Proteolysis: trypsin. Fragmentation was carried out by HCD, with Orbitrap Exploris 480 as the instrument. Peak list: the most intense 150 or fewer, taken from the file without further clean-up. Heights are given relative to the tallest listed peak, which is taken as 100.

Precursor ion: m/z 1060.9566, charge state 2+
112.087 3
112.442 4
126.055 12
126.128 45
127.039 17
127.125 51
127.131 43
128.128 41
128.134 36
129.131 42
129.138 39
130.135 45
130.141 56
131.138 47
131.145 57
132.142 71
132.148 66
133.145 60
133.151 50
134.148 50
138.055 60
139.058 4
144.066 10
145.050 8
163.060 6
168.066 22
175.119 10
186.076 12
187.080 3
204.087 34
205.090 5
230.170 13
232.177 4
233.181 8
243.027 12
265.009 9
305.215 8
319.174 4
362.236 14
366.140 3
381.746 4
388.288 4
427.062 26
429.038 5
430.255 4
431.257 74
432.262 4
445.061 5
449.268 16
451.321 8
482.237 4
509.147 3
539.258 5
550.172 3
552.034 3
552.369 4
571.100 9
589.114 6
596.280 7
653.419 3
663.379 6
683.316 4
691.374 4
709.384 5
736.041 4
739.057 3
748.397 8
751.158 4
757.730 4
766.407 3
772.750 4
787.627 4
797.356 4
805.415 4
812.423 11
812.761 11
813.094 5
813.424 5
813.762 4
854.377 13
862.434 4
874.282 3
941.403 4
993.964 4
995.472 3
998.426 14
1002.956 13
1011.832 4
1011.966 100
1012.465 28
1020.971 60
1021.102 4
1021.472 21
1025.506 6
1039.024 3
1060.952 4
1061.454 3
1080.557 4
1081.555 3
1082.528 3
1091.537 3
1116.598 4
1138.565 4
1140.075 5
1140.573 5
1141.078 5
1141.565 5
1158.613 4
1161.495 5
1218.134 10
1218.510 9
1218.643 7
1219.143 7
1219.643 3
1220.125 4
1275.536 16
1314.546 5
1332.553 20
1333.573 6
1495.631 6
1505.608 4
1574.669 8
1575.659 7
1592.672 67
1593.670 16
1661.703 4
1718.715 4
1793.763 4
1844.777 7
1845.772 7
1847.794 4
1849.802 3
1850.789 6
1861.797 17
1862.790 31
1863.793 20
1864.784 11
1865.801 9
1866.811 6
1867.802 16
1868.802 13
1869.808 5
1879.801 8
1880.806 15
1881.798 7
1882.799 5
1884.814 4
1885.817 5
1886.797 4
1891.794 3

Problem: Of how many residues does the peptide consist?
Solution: 20 residues long.

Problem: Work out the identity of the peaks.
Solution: 175.12 (y1 +R) | 319.17 (y3 +GS) | 482.24 (y4 +Y) | 539.26 (y5 +G) | 596.28 (y6 +G) | 683.32 (y7 +S) | 797.36 (y9 +GG) | 854.38 (y10 +G) | 941.40 (y11 +S) | 998.43 (y12 +G) | 1161.50 (y13 +Y) | 1218.51 (y14 +G) | 1275.54 (y15 +G) | 1332.55 (y16 +G) | 1495.63 (y17 +Y) | 1592.67 (y18 +P) | 362.24 (b1 +[TMTpro]-G) | 1314.55 (y16-H2O) | 1574.67 (y18-H2O) | 1661.70 (y19-H3PO4) | 431.26 (b2-H3PO4) | 691.37 (b4-H3PO4) | 748.40 (b5-H3PO4) | 805.42 (b6-H3PO4) | 862.43 (b7-H3PO4) | 1025.51 (b8-H3PO4) | 1082.53 (b9-H3PO4) | 1011.97 (precursor-H3PO4++) | 1060.95 (precursor++) | 112.09 (imm. R-NH3) | 305.22 (tag ion) | 126.13 (reporter ion) | 127.13 (reporter ion) | 127.13 (reporter ion) | 128.13 (reporter ion) | 128.13 (reporter ion) | 129.13 (reporter ion) | 129.14 (reporter ion) | 130.14 (reporter ion) | 130.14 (reporter ion) | 131.14 (reporter ion) | 131.15 (reporter ion) | 132.14 (reporter ion) | 132.15 (reporter ion) | 133.15 (reporter ion) | 133.15 (reporter ion) | 134.15 (reporter ion) | 432.26 (b2-H3PO4 isotope) | 1012.47 (precursor-H3PO4++ isotope) | 1061.45 (precursor++ isotope) | 1593.67 (y18 isotope)

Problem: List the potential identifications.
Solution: [TMTpro]-GS[Phospho]PYGGGYGSGGGSGGYGSR, probability 99%

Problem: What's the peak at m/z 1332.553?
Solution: m/z 1332.553 corresponds to y16, i.e. the last 16 residues (GGGYGSGGGSGGYGSR), charge 1+.

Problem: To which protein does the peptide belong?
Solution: Heterogeneous nuclear ribonucleoprotein A3 (HNRNPA3, P51991), residues 357 to 376.

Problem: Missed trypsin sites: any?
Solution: No site was missed.

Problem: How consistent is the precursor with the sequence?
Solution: Against the calculated m/z of 1060.9533, the error is +3.1 ppm.